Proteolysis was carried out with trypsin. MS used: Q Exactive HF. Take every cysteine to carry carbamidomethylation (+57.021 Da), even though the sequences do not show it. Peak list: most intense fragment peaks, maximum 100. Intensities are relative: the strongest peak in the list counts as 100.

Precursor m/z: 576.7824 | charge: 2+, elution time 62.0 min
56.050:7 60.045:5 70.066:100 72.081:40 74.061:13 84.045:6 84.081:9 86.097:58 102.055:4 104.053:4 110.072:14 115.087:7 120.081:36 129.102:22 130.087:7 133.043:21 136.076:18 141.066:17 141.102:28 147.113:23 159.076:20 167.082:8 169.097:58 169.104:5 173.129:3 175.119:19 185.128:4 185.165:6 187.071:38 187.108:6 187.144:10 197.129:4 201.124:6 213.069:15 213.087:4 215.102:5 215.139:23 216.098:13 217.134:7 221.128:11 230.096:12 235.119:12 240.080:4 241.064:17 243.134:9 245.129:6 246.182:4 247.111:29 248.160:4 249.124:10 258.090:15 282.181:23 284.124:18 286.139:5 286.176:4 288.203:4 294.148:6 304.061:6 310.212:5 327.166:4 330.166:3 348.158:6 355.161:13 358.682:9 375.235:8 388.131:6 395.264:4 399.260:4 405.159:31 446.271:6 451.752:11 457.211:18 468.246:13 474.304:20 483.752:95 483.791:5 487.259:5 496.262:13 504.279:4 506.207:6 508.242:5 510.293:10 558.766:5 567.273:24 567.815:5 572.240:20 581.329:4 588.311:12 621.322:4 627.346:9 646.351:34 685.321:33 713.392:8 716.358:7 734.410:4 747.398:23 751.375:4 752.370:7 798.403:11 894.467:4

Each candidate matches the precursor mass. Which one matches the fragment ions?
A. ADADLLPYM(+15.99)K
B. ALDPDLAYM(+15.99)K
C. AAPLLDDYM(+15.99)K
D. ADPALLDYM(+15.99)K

ADPALLDYM(+15.99)K, listed as D. Matched b and y ions: 5 for A, 4 for B, 5 for C and 12 for D.

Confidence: 0.99
Fragment ions:
- 70.066: imm. P
- 483.752: y(8)(2+)
- 86.097: imm. L/I
- 187.071: b(2)
- 685.321: y(5)
- 147.113: y(1)
- 282.181: int(PAL)
- 129.102: y(1)-H2O
- 159.076: a(2)
- 572.240: y(4)
- 284.124: b(3)
- 136.076: imm. Y
- 457.211: y(3)
- 355.161: b(4)
- 468.246: b(5)
- 798.403: y(6)
- 451.752: y(8)-CH4SO(2+)
- 510.293: int(PALLD)
- 84.081: imm. K-NH3
- 130.087: y(1)-NH3
- 294.148: y(2)
- 508.242: y(4)-CH4SO
- 104.053: imm. M
- 734.410: y(6)-CH4SO
- 581.329: b(6)
- 395.264: int(PALL)
- 327.166: a(4)
- 621.322: y(5)-CH4SO
Likely interfering peptide: CPFTGDVSIR [z=2] - y(1) 175.119, b(2) 258.090, y(2) 288.203, y(3) 375.235, b(3) 405.159, y(4) 474.304, b(4) 506.207, y(6) 646.351, y(7) 747.398, y(8) 894.467